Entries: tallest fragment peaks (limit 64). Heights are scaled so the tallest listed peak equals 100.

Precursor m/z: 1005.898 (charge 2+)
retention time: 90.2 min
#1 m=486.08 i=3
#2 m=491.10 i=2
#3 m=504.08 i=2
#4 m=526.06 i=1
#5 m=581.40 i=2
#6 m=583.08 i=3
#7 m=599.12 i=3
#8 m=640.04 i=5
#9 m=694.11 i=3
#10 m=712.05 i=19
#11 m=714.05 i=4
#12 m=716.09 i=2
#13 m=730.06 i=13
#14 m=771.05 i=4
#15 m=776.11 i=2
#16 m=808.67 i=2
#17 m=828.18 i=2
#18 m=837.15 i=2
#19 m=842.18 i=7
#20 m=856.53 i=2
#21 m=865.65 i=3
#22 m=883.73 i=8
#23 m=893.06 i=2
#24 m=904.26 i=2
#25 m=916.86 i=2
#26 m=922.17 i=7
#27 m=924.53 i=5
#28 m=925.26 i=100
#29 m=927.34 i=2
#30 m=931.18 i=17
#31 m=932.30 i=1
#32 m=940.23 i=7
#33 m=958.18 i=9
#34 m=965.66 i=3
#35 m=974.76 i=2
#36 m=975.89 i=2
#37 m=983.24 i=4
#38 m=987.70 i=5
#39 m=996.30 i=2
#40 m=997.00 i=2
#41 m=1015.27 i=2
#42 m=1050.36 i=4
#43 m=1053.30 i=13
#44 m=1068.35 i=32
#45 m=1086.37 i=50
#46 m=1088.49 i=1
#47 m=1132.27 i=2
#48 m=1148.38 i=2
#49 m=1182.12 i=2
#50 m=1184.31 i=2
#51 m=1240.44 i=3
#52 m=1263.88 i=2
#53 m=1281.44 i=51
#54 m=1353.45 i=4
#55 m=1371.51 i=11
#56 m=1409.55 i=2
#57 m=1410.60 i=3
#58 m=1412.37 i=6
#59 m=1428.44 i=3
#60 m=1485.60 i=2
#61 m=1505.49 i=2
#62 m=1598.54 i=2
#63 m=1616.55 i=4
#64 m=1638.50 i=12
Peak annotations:
526.06: y_5
583.08: y_6 +G
640.04: y_7 +G
771.05: y_8 +M
828.18: y_9 +G
925.26: y_10 +P
1053.30: y_12 +GA
1281.44: y_14 +PM
1412.37: y_15 +M
1638.50: y_17 +PE
883.73: y_18^2 +K
599.12: b_5
730.06: b_6 +M
958.18: b_8 +PM
1015.27: b_9 +G
1086.37: b_10 +A
1240.44: b_12 +PG
1371.51: b_13 +M
1428.44: b_14 +G
1485.60: b_15 +G
1616.55: b_16 +M
931.18: b_19^2 +GGM
712.05: b_6-H2O
940.23: b_8-H2O
1068.35: b_10-H2O
1353.45: b_13-H2O
1410.60: b_14-H2O
1598.54: b_16-H2O
First choice: EDKPEMPMGAPGMGGMGGMM (99%)
Explained intensity: 81% | Observed mass: 2009.781 Da

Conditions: Protease for the digest: trypsin. Instrument and fragmentation method: Orbitrap Fusion Lumos, CID. The fragment scans are low resolution (about ±0.5 m/z).